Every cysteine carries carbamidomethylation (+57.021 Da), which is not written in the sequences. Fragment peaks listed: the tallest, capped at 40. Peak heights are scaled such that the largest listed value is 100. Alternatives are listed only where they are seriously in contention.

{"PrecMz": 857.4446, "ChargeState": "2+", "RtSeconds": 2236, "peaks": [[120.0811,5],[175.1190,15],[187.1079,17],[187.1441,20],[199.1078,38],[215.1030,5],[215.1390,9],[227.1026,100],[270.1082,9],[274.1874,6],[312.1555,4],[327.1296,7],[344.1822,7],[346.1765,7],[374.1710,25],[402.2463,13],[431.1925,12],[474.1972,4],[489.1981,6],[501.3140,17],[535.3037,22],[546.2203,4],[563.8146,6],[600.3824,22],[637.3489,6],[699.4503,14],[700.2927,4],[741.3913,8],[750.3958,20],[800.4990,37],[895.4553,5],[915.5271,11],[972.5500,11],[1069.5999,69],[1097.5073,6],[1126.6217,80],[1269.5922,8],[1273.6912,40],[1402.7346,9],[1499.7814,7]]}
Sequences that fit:
  DVPEFGPGDTVVVQVR: 0.99
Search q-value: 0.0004 | Observed mass: 1712.875 Da
Ion assignments: y(1) = 175.1190; y(2) = 274.1874; y(3) = 402.2463; y(4) = 501.3140; y(5) = 600.3824; y(6) = 699.4503; y(7) = 800.4990; y(8) = 915.5271; y(9) = 972.5500; y(10) = 1069.5999; y(10)^2+ = 535.3037; y(11) = 1126.6217; y(11)^2+ = 563.8146; y(12) = 1273.6912; y(12)^2+ = 637.3489; y(13) = 1402.7346; y(14) = 1499.7814; y(14)^2+ = 750.3958; b(2) = 215.1030; b(3) = 312.1555; y(14)-H2O^2+ = 741.3913; a(2) = 187.1079; int. PE-CO = 199.1078; int. PE = 227.1026; int. PGD = 270.1082; int. GPGD = 327.1296; int. PEF = 374.1710; int. PEFG = 431.1925; F immonium = 120.0811

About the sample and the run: The sample is from Methylomonas sp. Recorded for this sample: strain: DH-1; material: cells; medium: nitrate mineral salts medium with 20% methane. The protease used was trypsin. Which instrument and fragmentation? Q Exactive Plus and HCD.